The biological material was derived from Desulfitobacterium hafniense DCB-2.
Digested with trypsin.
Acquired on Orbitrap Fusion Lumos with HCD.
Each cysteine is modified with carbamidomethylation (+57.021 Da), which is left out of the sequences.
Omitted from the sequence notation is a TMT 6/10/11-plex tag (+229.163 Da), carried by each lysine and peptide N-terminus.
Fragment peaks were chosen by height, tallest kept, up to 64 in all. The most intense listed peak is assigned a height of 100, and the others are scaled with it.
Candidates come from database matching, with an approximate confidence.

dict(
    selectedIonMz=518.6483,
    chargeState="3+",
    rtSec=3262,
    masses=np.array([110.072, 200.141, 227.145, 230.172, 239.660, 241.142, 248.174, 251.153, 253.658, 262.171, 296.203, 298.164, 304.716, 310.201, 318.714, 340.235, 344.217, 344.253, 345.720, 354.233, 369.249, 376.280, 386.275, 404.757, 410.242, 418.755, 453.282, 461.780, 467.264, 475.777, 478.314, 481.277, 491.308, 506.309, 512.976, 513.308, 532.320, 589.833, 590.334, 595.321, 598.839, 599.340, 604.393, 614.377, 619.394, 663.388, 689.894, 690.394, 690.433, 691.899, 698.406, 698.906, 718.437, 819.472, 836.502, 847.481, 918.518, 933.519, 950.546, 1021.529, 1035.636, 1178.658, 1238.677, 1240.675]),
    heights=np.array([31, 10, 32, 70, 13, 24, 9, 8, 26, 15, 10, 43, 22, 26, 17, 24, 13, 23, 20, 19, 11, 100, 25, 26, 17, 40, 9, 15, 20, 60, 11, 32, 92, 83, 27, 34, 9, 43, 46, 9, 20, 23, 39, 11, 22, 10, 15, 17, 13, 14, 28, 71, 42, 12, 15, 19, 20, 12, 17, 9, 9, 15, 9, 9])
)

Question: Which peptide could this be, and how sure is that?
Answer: RHLAENLDK 99%

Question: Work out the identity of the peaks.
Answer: 376.280 is y_1, 491.308 is y_2, 604.393 is y_3, 718.437 is y_4, 847.481 is y_5, 918.518 is y_6, 386.275 is b_1, 262.171 is b_2 2+, 318.714 is b_3 2+, 354.233 is b_4 2+, 836.502 is b_5, 418.755 is b_5 2+, 950.546 is b_6, 475.777 is b_6 2+, 532.320 is b_7 2+, 1178.658 is b_8, 589.833 is b_8 2+, 506.309 is b_2-NH3, 253.658 is b_2-NH3 2+, 619.394 is b_3-NH3, 310.201 is b_3-NH3 2+, 690.433 is b_4-NH3, 345.720 is b_4-NH3 2+, 819.472 is b_5-NH3, 410.242 is b_5-NH3 2+, 933.519 is b_6-NH3, 467.264 is b_6-NH3 2+, 512.976 is precursor-NH3 3+, 251.153 is int(HL), 110.072 is immonium H, 230.172 is intact tag, 513.308 is precursor-NH3 3+ iso1, 590.334 is b_8 2+ iso1

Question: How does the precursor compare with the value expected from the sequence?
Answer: m/z calculated: 518.6436. Resulting error: +9.0 ppm.

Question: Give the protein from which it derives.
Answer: Tryptophan--tRNA ligase (Dhaf_3426, B8FPL2), residues 271 to 279.

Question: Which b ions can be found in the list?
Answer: b1, b2, b3, b4, b5, b6, b7 and b8.